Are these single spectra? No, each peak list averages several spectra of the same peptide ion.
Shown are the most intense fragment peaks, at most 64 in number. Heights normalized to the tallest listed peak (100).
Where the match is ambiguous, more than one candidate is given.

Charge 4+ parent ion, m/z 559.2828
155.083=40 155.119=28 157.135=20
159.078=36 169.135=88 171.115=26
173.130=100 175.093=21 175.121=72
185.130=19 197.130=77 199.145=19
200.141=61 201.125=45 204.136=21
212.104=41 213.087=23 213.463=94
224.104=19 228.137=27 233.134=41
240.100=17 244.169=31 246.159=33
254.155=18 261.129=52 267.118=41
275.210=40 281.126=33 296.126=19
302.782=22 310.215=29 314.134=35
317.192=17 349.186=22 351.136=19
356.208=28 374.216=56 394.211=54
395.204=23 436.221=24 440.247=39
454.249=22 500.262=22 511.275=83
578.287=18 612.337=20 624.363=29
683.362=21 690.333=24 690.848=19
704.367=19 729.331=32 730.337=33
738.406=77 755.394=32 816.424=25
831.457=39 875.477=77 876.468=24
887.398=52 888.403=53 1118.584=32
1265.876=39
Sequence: GPSIS[Carbamidomethyl]IATAC[Carbamidomethyl]TSGVHNIGHAAR (near certain, 99%)
Formula: C92H152N32O31S; Protein match: 3-oxoacyl-[acyl-carrier-protein] synthase 2 (fabF, P0AAI5); Protein positions: 155-176; Taxon: Escherichia coli; Stretches of unproven order: G1-P2, S3-I6, T8-A9, C10-T11, S12-V14
Peak identities:
155.083=40 [b(2)] 155.119=28 [?] 157.135=20 [?]
159.078=36 [?] 169.135=88 [?] 171.115=26 [?]
173.130=100 [?] 175.093=21 [?] 175.121=72 [y(1)]
185.130=19 [?] 197.130=77 [?] 199.145=19 [?]
200.141=61 [?] 201.125=45 [?] 204.136=21 [?]
212.104=41 [?] 213.087=23 [?] 213.463=94 [?]
224.104=19 [b(3)-H2O] 228.137=27 [?] 233.134=41 [?]
240.100=17 [?] 244.169=31 [?] 246.159=33 [y(2)]
254.155=18 [?] 261.129=52 [?] 267.118=41 [?]
275.210=40 [?] 281.126=33 [?] 296.126=19 [?]
302.782=22 [?] 310.215=29 [?] 314.134=35 [?]
317.192=17 [y(3)] 349.186=22 [?] 351.136=19 [?]
356.208=28 [?] 374.216=56 [?] 394.211=54 [?]
395.204=23 [?] 436.221=24 [?] 440.247=39 [?]
454.249=22 [y(4)] 500.262=22 [?] 511.275=83 [y(5)]
578.287=18 [?] 612.337=20 [b(6)] 624.363=29 [y(6)]
683.362=21 [b(7)] 690.333=24 [y(13)++] 690.848=19 [?]
704.367=19 [?] 729.331=32 [?] 730.337=33 [?]
738.406=77 [y(7)] 755.394=32 [?] 816.424=25 [?]
831.457=39 [?] 875.477=77 [y(8)] 876.468=24 [y(8) iso1]
887.398=52 [?] 888.403=53 [?] 1118.584=32 [y(11)]
1265.876=39 [?]

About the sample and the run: The material is from Escherichia coli. Fragmented using HCD.